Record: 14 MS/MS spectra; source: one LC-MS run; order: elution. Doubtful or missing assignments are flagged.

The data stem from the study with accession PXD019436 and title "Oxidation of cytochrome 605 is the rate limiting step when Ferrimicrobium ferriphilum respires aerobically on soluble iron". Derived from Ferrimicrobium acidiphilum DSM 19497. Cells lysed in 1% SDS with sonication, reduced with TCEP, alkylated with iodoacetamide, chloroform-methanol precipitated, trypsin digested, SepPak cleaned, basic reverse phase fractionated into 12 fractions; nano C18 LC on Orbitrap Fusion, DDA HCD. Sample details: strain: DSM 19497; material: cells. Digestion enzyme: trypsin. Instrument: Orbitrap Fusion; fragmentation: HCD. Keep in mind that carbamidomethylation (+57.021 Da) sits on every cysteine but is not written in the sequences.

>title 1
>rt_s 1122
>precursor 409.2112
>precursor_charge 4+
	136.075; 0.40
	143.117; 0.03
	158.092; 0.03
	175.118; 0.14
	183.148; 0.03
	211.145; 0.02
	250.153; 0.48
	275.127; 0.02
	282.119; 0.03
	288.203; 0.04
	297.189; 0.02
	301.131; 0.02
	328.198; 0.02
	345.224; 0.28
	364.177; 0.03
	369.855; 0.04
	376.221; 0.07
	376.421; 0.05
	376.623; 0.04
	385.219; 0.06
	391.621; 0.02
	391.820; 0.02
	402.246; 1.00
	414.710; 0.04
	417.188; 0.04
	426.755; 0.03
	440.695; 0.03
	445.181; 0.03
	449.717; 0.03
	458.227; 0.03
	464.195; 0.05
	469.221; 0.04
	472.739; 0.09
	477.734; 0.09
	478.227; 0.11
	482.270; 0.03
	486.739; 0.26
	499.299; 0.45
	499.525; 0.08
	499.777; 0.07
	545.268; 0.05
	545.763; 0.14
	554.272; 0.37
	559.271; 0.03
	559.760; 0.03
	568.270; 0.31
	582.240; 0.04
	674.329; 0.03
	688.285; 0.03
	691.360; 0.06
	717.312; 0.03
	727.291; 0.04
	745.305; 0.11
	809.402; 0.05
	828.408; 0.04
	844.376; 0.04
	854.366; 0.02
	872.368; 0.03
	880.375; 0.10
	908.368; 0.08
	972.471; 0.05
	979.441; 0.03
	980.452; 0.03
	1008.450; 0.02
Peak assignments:
* 175.118 = y(1) +R
* 288.203 = y(2) +L
* 345.224 = y(3) +G
* 402.246 = y(4) +G
* 499.299 = y(5) +P
* 250.153 = y(5)^2+
* 691.360 = b(5)
* 828.408 = b(6) +H
* 414.710 = b(6)^2+
* 458.227 = b(7)^2+ +S
* 972.471 = b(8) +G
* 486.739 = b(8)^2+
* 568.270 = b(9)^2+ +Y
* 158.092 = y(1)-NH3
* 328.198 = y(3)-NH3
* 385.219 = y(4)-NH3
* 482.270 = y(5)-NH3
* 211.145 = b(2)-NH3
* 674.329 = b(5)-NH3
* 449.717 = b(7)-NH3^2+
* 477.734 = b(8)-H2O^2+
* 478.227 = b(8)-NH3^2+
* 559.760 = b(9)-NH3^2+
* 275.127 = HH internal
* 282.119 = HSG internal
* 301.131 = YH internal
* 445.181 = HSGY internal
* 464.195 = YYH internal
* 136.075 = immonium Y
Peptide: KVYYHHSGYPGGLR, 99%
Modifications: none
Formula: C76H108N22O19
Precursor mass error: -0.3 ppm
Protein's organism: Ferrimicrobium acidiphilum

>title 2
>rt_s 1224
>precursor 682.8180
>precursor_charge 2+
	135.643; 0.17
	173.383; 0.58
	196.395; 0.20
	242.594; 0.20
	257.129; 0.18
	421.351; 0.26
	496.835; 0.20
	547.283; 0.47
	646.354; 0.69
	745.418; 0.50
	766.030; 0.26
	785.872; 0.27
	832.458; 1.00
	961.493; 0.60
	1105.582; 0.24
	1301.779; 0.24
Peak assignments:
* 547.283 = y(5)
* 646.354 = y(6) +V
* 745.418 = y(7) +V
* 832.458 = y(8) +S
* 961.493 = y(9) +E
Peptide: GSDGSESVVETAAR, 90%
Modifications: none
Formula: C53H89N17O25
Precursor mass error: -0.1 ppm
Protein's organism: Ferrimicrobium acidiphilum

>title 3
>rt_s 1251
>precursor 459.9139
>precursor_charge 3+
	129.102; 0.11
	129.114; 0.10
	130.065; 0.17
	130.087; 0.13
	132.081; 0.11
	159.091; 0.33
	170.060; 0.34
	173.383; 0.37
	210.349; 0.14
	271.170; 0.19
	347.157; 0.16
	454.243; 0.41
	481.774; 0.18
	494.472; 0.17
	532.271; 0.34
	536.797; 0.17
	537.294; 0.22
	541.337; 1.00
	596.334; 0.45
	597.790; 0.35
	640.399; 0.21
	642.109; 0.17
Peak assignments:
* 541.337 = y(5)
* 271.170 = y(5)^2+
* 640.399 = y(6) +V
* 481.774 = y(9)^2+ +GQH
* 596.334 = y(11)^2+ +TQ
* 129.102 = y(1)-H2O
* 130.087 = y(1)-NH3
* 536.797 = y(10)-H2O^2+
* 537.294 = y(10)-NH3^2+
* 454.243 = precursor-NH3^3+
* 159.091 = immonium W
Peptide: WTQGQHVPPSIK, 90%
Modifications: none
Formula: C63H96N18O17
Precursor mass error: -0.2 ppm
Protein's organism: Ferrimicrobium acidiphilum

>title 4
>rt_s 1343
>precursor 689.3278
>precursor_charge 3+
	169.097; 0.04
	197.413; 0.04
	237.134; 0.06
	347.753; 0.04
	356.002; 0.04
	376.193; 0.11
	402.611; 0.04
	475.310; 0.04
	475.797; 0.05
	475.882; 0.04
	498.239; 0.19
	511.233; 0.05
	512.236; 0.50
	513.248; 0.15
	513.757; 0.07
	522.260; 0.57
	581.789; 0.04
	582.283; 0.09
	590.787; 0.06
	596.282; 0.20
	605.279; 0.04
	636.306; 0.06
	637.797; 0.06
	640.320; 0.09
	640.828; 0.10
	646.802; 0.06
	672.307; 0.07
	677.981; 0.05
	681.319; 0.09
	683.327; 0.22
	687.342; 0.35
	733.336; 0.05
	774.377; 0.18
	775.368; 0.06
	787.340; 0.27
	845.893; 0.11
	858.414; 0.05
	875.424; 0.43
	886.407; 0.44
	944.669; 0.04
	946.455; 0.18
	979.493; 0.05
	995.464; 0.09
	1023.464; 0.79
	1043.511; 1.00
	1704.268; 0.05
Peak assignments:
* 376.193 = y(3) +NSR
* 687.342 = y(6) +PVD
* 774.377 = y(7) +S
* 875.424 = y(8) +T
* 946.455 = y(9) +A
* 1043.511 = y(10) +P
* 522.260 = y(10)^2+
* 590.787 = y(11)^2+ +H
* 640.320 = y(12)^2+ +V
* 787.340 = b(6)
* 886.407 = b(7) +V
* 1023.464 = b(8) +H
* 512.236 = b(8)^2+
* 596.282 = b(10)^2+ +PA
* 646.802 = b(11)^2+ +T
* 845.893 = b(15)^2+
* 513.248 = y(10)-H2O^2+
* 581.789 = y(11)-H2O^2+
* 582.283 = y(11)-NH3^2+
* 637.797 = b(11)-H2O^2+
* 681.319 = b(12)-H2O^2+
* 858.414 = a(7)
* 995.464 = a(8)
* 683.327 = precursor-H2O^3+
* 169.097 = PA internal
* 237.134 = VH internal
Peptide: WREEGEVHPATSPVDNSR, 90%
Modifications: none
Formula: C87H132N28O31
Precursor mass error: +0.1 ppm
Protein's organism: Ferrimicrobium acidiphilum

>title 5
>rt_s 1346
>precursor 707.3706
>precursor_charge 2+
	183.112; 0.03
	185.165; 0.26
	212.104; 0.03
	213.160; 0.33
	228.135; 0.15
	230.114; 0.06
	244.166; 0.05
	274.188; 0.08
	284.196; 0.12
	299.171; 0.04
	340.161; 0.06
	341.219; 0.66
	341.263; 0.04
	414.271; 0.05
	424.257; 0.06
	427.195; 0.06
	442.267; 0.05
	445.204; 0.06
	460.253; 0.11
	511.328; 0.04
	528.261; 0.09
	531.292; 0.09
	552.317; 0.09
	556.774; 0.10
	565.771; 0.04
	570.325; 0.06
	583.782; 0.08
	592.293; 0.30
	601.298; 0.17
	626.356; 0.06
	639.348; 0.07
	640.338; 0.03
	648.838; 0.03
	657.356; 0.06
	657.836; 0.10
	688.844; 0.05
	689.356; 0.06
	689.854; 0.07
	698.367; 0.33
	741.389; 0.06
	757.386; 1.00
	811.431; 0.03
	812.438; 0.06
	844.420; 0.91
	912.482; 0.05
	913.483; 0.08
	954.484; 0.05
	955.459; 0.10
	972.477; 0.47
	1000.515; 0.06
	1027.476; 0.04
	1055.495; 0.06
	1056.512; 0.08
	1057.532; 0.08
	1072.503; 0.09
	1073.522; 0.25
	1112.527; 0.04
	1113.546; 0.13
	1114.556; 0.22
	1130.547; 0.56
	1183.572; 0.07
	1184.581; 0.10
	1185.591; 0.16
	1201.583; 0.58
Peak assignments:
* 274.188 = y(2) +VR
* 460.253 = y(4) +GE
* 531.292 = y(5) +A
* 757.386 = y(7) +PE
* 844.420 = y(8) +S
* 972.477 = y(9) +Q
* 1073.522 = y(10) +T
* 1130.547 = y(11) +G
* 565.771 = y(11)^2+
* 1201.583 = y(12) +A
* 601.298 = y(12)^2+
* 657.836 = y(13)^2+ +L
* 213.160 = b(2) +VL
* 284.196 = b(3) +A
* 341.219 = b(4) +G
* 442.267 = b(5) +T
* 570.325 = b(6) +Q
* 657.356 = b(7) +S
* 954.484 = b(10) +PEA
* 955.459 = y(9)-NH3
* 528.261 = y(10)-H2O^2+
* 1112.527 = y(11)-H2O
* 556.774 = y(11)-H2O^2+
* 1183.572 = y(12)-H2O
* 592.293 = y(12)-H2O^2+
* 648.838 = y(13)-H2O^2+
* 424.257 = b(5)-H2O
* 552.317 = b(6)-H2O
* 639.348 = b(7)-H2O
* 640.338 = b(7)-NH3
* 185.165 = a(2)
* 414.271 = a(5)
* 698.367 = precursor-H2O^2+
* 212.104 = TQ-H2O internal
* 230.114 = TQ internal
* 1184.581 = y(12)-H2O isotope
Peptide: VLAGTQSPEAGEVR, 99%
Modifications: none
Formula: C59H100N18O22
Precursor mass error: +0.5 ppm
Protein's organism: Ferrimicrobium acidiphilum

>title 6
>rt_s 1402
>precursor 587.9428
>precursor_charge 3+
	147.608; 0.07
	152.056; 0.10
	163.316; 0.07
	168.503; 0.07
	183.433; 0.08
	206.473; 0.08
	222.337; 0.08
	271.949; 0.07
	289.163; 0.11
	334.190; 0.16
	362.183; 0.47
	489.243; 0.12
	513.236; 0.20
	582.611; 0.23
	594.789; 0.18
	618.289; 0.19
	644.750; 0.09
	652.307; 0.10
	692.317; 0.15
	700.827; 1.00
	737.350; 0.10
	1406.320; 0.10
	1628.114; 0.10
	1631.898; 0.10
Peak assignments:
* 289.163 = y(2) +NR
* 489.243 = y(4) +AE
* 618.289 = y(5) +E
* 594.789 = y(11)^2+
* 652.307 = y(12)^2+ +D
* 700.827 = y(13)^2+ +P
* 513.236 = y(14)^3+ +H
* 362.183 = b(3) +(pyro)-QLH
* 692.317 = y(13)-NH3^2+
* 334.190 = a(3)
Peptide: (pyro)-QLHPDVNGGDKEAENR, 90%
Modifications: cyclisation to pyroglutamate on the N-terminus
Formula: C72H112N24O28
Precursor mass error: -0.7 ppm
Protein's organism: Ferrimicrobium acidiphilum

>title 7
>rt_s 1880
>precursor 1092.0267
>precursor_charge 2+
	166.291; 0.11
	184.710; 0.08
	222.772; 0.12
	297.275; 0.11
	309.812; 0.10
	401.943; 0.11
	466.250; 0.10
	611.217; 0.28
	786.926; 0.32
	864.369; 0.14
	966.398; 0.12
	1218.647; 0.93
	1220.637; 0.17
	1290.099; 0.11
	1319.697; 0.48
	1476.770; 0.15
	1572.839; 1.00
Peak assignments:
* 1218.647 = y(12)
* 1319.697 = y(13) +T
* 1572.839 = y(16) +PGV
* 786.926 = y(16)^2+
* 611.217 = b(5)
* 864.369 = b(8) +PGV
Peptide: GYM(ox)NEPGVTPGSSTPTFVAVR, 60%

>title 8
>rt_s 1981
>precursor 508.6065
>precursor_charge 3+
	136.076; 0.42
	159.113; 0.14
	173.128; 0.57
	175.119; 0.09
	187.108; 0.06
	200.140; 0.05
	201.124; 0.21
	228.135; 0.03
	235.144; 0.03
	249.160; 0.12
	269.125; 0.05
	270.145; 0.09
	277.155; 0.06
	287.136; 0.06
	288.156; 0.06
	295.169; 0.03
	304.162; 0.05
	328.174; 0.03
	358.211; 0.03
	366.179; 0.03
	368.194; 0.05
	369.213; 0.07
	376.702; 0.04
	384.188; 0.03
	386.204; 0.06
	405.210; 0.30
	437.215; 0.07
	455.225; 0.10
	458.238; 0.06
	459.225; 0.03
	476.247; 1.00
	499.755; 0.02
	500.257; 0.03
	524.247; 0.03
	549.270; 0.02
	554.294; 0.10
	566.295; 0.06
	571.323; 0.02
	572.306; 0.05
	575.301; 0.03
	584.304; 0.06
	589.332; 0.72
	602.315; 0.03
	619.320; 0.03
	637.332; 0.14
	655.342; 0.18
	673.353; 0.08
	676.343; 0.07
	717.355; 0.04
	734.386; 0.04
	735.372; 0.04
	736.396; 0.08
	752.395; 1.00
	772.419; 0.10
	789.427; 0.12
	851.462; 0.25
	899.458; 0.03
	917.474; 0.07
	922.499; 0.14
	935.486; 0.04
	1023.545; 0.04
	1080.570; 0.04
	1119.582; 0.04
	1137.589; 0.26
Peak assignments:
* 175.119 = y(1) +R
* 304.162 = y(2) +E
* 405.210 = y(3) +T
* 476.247 = y(4) +A
* 589.332 = y(5) +L
* 295.169 = y(5)^2+
* 752.395 = y(6) +Y
* 376.702 = y(6)^2+
* 851.462 = y(7) +V
* 922.499 = y(8) +A
* 1023.545 = y(9) +T
* 1080.570 = y(10) +G
* 1137.589 = y(11) +G
* 201.124 = b(2) +SL
* 288.156 = b(3) +S
* 602.315 = b(7)
* 673.353 = b(8) +A
* 772.419 = b(9) +V
* 935.486 = b(10) +Y
* 287.136 = y(2)-NH3
* 458.238 = y(4)-H2O
* 459.225 = y(4)-NH3
* 571.323 = y(5)-H2O
* 572.306 = y(5)-NH3
* 734.386 = y(6)-H2O
* 735.372 = y(6)-NH3
* 270.145 = b(3)-H2O
* 369.213 = b(4)-H2O
* 584.304 = b(7)-H2O
* 655.342 = b(8)-H2O
* 917.474 = b(10)-H2O
* 173.128 = a(2)
* 159.113 = SV-CO internal
* 187.108 = SV internal
* 249.160 = YL-CO internal
* 277.155 = YL internal
* 136.076 = immonium Y
Peptide: SLSVGGTAVYLATER, 99%
Modifications: none
Formula: C66H110N18O23
Precursor mass error: -1.0 ppm
Protein's organism: Ferrimicrobium acidiphilum

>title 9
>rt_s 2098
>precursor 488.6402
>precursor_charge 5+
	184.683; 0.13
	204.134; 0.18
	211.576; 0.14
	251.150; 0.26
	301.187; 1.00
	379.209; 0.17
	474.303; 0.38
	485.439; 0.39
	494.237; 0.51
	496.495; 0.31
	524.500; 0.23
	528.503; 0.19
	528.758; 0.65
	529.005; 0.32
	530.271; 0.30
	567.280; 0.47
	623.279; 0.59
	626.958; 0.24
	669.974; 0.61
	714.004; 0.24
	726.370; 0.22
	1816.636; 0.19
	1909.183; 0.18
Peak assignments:
* 204.134 = y(2) +GK
* 301.187 = y(3) +P
* 726.370 = y(12)^2+
* 530.271 = y(13)^3+ +H
* 251.150 = b(2) +HL
* 379.209 = b(3) +Q
* 494.237 = b(4) +D
* 623.279 = b(5) +E
Peptide: HLQDEVEHFFAHYKDLEPGK, 90%
Modifications: none
Formula: C112H159N29O33
Precursor mass error: -0.4 ppm
Protein's organism: Ferrimicrobium acidiphilum

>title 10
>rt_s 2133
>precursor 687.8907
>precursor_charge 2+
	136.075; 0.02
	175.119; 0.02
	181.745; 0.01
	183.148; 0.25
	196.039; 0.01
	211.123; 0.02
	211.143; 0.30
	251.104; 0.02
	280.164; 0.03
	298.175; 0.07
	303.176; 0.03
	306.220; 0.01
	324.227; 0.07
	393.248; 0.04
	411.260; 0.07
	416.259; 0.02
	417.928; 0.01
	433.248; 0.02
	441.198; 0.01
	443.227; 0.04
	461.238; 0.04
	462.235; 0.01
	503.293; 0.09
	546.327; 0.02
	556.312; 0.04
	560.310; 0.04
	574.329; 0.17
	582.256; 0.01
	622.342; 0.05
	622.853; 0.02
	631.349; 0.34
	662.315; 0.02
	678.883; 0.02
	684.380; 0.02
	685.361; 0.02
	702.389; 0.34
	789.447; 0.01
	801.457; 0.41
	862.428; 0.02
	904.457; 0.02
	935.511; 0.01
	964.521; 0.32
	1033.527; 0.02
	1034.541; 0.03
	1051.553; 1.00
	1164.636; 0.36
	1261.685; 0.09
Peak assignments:
* 175.119 = y(1) +R
* 303.176 = y(3) +GA
* 416.259 = y(4) +L
* 503.293 = y(5) +S
* 702.389 = y(7) +QA
* 964.521 = y(9) +YV
* 1051.553 = y(10) +S
* 1164.636 = y(11) +I
* 1261.685 = y(12) +P
* 631.349 = y(12)^2+
* 211.143 = b(2) +LP
* 324.227 = b(3) +I
* 411.260 = b(4) +S
* 574.329 = b(5) +Y
* 801.457 = b(7) +VQ
* 684.380 = y(7)-H2O
* 685.361 = y(7)-NH3
* 1033.527 = y(10)-H2O
* 1034.541 = y(10)-NH3
* 622.342 = y(12)-H2O^2+
* 306.220 = b(3)-H2O
* 393.248 = b(4)-H2O
* 556.312 = b(5)-H2O
* 183.148 = a(2)
* 546.327 = a(5)
* 678.883 = precursor-H2O^2+
* 251.104 = SY internal
* 280.164 = PIS-H2O internal
* 298.175 = PIS internal
* 461.238 = PISY internal
* 462.235 = YVQA internal
* 560.310 = PISYV internal
* 136.075 = immonium Y
Peptide: LPISYVQASLGAR, 99%
Modifications: none
Formula: C62H103N17O18
Precursor mass error: +0.1 ppm
Protein's organism: Ferrimicrobium acidiphilum

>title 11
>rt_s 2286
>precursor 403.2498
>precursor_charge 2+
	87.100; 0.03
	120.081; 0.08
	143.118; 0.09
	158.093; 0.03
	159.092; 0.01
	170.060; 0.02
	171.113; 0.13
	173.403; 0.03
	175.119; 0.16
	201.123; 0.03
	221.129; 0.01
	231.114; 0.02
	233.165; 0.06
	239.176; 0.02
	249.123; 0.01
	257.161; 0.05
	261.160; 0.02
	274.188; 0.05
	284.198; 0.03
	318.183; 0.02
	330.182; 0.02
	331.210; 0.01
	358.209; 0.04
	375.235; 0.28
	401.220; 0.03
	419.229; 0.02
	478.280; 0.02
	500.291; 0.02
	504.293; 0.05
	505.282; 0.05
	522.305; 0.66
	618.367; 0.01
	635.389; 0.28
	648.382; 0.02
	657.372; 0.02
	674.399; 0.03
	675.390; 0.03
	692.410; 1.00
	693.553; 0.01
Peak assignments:
* 175.119 = y(1) +R
* 274.188 = y(2) +V
* 375.235 = y(3) +T
* 522.305 = y(4) +F
* 635.389 = y(5) +L
* 692.410 = y(6) +G
* 171.113 = b(2) +LG
* 284.198 = b(3) +L
* 158.093 = y(1)-NH3
* 257.161 = y(2)-NH3
* 358.209 = y(3)-NH3
* 504.293 = y(4)-H2O
* 505.282 = y(4)-NH3
* 618.367 = y(5)-NH3
* 674.399 = y(6)-H2O
* 675.390 = y(6)-NH3
* 143.118 = a(2)
* 201.123 = TV internal
* 221.129 = FT-CO internal
* 231.114 = FT-H2O internal
* 233.165 = LF-CO internal
* 249.123 = FT internal
* 261.160 = LF internal
* 318.183 = GLF internal
* 419.229 = GLFT internal
* 120.081 = immonium F
Peptide: LGLFTVR, 99%
Modifications: none
Formula: C38H64N10O9
Precursor mass error: -0.9 ppm
Protein's organism: Ferrimicrobium acidiphilum

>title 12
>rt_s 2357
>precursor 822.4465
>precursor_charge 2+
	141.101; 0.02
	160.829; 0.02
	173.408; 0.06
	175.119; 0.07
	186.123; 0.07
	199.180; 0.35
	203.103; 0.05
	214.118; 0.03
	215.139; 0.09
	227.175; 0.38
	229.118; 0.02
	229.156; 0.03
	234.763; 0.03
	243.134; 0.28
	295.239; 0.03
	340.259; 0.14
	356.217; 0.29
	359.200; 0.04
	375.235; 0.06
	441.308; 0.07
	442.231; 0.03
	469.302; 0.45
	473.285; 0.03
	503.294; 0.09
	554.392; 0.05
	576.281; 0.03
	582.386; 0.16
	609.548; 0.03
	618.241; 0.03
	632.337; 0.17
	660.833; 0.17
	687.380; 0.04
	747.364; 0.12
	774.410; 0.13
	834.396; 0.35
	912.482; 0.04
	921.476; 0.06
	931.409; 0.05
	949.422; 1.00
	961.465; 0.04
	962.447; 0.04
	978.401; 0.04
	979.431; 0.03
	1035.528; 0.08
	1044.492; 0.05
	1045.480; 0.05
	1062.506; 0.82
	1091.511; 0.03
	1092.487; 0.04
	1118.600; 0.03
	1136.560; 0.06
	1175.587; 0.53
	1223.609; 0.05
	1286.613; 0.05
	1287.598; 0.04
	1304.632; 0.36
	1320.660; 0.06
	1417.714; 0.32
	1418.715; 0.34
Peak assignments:
* 175.119 = y(1) +R
* 375.235 = y(3) +SI
* 503.294 = y(4) +Q
* 632.337 = y(5) +E
* 747.364 = y(6) +D
* 834.396 = y(7) +S
* 949.422 = y(8) +D
* 1062.506 = y(9) +I
* 1175.587 = y(10) +L
* 1304.632 = y(11) +E
* 1417.714 = y(12) +L
* 227.175 = b(2) +LI
* 340.259 = b(3) +L
* 469.302 = b(4) +E
* 582.386 = b(5) +L
* 931.409 = y(8)-H2O
* 1044.492 = y(9)-H2O
* 1045.480 = y(9)-NH3
* 1286.613 = y(11)-H2O
* 1287.598 = y(11)-NH3
* 199.180 = a(2)
* 441.308 = a(4)
* 554.392 = a(5)
* 215.139 = LE-CO internal
* 229.118 = ID internal
* 243.134 = LE internal
* 356.217 = ILE internal
* 1418.715 = y(12) isotope
Peptide: LILELIDSDEQSIR, 99%
Modifications: none
Formula: C71H122N18O26
Precursor mass error: +0.4 ppm
Protein's organism: Ferrimicrobium acidiphilum

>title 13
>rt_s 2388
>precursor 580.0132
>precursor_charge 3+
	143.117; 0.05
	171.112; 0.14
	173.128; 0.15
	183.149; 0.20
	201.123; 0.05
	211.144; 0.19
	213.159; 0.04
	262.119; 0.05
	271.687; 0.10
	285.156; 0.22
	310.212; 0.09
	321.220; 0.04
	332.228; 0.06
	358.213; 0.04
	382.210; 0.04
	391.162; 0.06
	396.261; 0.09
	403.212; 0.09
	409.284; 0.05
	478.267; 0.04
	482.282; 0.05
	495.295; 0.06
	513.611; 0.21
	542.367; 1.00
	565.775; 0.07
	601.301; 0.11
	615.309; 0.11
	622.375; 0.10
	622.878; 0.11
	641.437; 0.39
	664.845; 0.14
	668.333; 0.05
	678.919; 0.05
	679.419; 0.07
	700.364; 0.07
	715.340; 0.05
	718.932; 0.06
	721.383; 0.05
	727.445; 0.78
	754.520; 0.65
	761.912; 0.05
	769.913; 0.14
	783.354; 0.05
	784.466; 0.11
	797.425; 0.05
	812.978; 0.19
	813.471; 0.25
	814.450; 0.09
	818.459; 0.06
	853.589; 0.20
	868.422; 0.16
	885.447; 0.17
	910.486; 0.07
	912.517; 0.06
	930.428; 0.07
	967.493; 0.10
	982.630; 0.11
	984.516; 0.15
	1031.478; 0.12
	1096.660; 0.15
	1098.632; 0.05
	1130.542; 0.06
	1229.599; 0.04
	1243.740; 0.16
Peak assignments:
* 332.228 = y(3) +GKK
* 542.367 = y(5) +PI
* 271.687 = y(5)^2+
* 641.437 = y(6) +V
* 321.220 = y(6)^2+
* 754.520 = y(7) +I
* 853.589 = y(8) +V
* 982.630 = y(9) +E
* 1243.740 = y(11) +FN
* 622.375 = y(11)^2+
* 678.919 = y(12)^2+ +L
* 727.445 = y(13)^2+ +P
* 784.466 = y(14)^2+ +N
* 812.978 = y(15)^2+ +G
* 171.112 = b(2) +LG
* 285.156 = b(3) +N
* 382.210 = b(4) +P
* 495.295 = b(5) +L
* 885.447 = b(8) +FNE
* 984.516 = b(9) +V
* 718.932 = y(13)-NH3^2+
* 478.267 = b(5)-NH3
* 868.422 = b(8)-NH3
* 967.493 = b(9)-NH3
* 143.117 = a(2)
* 183.149 = PL-CO internal
* 211.144 = PL internal
* 213.159 = VI internal
* 262.119 = FN internal
* 310.212 = IVP internal
* 358.213 = PLF internal
* 391.162 = FNE internal
* 396.261 = PIGK internal
* 409.284 = VIVP internal
* 601.301 = PLFNE internal
* 700.364 = PLFNEV internal
* 622.878 = y(11)^2+ isotope
* 679.419 = y(12)^2+ isotope
Peptide: LGNPLFNEVIVPIGKK, 99%
Modifications: none
Formula: C82H136N20O21
Precursor mass error: -0.6 ppm
Protein's organism: Ferrimicrobium acidiphilum
Probably mixed in: SLPLVVVTFDQHPMR, charge 3, m/z 580.32; its peaks: b(2) 201.123, y(3) 403.212, y(5) 668.333, y(6) 783.354, y(7) 930.428, y(8) 1031.478, y(9) 1130.542

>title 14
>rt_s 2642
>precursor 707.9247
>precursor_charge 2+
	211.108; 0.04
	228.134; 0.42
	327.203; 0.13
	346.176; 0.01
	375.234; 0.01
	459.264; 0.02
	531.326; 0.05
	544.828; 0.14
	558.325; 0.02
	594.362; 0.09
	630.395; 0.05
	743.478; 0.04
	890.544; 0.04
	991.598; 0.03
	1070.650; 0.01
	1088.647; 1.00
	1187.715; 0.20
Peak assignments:
* 375.234 = y(3) +LSR
* 531.326 = y(5) +GV
* 630.395 = y(6) +V
* 743.478 = y(7) +L
* 890.544 = y(8) +F
* 991.598 = y(9) +T
* 1088.647 = y(10) +P
* 544.828 = y(10)^2+
* 1187.715 = y(11) +V
* 594.362 = y(11)^2+
* 228.134 = b(2) +VQ
* 327.203 = b(3) +V
* 211.108 = b(2)-NH3
* 346.176 = PTF internal
* 459.264 = PTFL internal
* 558.325 = PTFLV internal
Peptide: VQVPTFLVGVLSR, 99%
Modifications: none
Formula: C66H111N17O17
Precursor mass error: +0.3 ppm
Protein's organism: Ferrimicrobium acidiphilum